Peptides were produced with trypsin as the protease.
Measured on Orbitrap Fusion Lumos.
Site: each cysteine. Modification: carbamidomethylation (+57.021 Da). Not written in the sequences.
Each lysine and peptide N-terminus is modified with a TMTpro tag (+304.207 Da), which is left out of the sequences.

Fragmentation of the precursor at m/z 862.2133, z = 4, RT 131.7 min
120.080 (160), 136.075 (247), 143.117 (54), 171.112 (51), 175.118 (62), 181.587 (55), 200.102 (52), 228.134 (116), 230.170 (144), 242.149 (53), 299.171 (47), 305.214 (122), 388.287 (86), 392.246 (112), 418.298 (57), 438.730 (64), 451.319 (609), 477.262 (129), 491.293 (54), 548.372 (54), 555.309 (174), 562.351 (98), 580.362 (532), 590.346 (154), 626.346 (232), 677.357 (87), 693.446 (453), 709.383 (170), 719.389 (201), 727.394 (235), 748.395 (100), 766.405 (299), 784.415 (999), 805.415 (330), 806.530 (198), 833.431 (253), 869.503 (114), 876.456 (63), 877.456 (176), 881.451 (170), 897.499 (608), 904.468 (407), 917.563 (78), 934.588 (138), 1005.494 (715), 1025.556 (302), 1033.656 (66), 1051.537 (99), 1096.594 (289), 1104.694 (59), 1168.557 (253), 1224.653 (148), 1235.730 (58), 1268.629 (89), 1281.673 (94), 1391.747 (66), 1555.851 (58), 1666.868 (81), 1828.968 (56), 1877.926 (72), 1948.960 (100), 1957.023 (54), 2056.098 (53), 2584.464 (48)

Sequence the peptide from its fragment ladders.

A neutral mass of 3444.824 Da follows from the precursor at m/z 862.2133 with charge 4+.

In the y series, reading runs from the C-terminus and begins at water plus a proton (19.018):
y1 451.319: +432.301 = K(+304.21)
y2 580.362: +129.043 = E
y3 693.446: +113.084 = L/I
y4 806.530: +113.084 = L/I
y5 934.588: +128.058 = Q
y6 1033.656: +99.068 = V
y7 1104.694: +71.038 = A
y8 1235.730: +131.036 = M
Delta mass, final y ion to intact peptide (MH+): 2210.10 = an unresolved gap

Beginning at a proton (1.007), read the b ions from the N-terminus:
b1 392.246: +391.239 = S with the terminal +304.21
b2 555.309: +163.063 = Y
b3 626.346: +71.037 = A
b4 727.394: +101.048 = T
b5 784.415: +57.021 = G
b6 897.499: +113.084 = L/I
b7 1025.556: +128.057 = Q
b8 1096.594: +71.038 = A
b9 1224.653: +128.059 = Q
b10 1281.673: +57.020 = G
b? 1666.868: +385.195 = an unresolved gap

From b 1666.868, y 1235.730 and the neutral mass: 544.24 = an unresolved gap

The steps fix SYATGLQAQG<gap 385.195><gap 544.24>MAVQLLEK, where a mass stands for residues that they leave open. Any L could be I.

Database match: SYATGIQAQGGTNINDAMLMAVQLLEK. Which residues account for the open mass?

385.195: GTNI, 385.196 by calculation
544.24: NDAML, 544.232 by calculation
Calculated mass 3444.824 Da; observed 3444.824 Da.

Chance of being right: 99%
What each peak is: 451.319: y1, 580.362: y2, 693.446: y3, 806.530: y4, 934.588: y5, 1033.656: y6, 1104.694: y7, 1235.730: y8, 392.246: b1, 555.309: b2, 626.346: b3, 727.394: b4, 784.415: b5, 897.499: b6, 1025.556: b7, 1096.594: b8, 1224.653: b9, 1281.673: b10, 1666.868: b14, 562.351: y2-18, 917.563: y5-17, 709.383: b4-18, 766.405: b5-18, 1877.926: b16-18, 1948.960: b17-18, 869.503: a6, 143.117: int GI-28, 171.112: int GI, 200.102: int QA, 228.134: int NI, 242.149: int IQ, 299.171: int GIQ, 136.075: Y immonium, 305.214: whole tag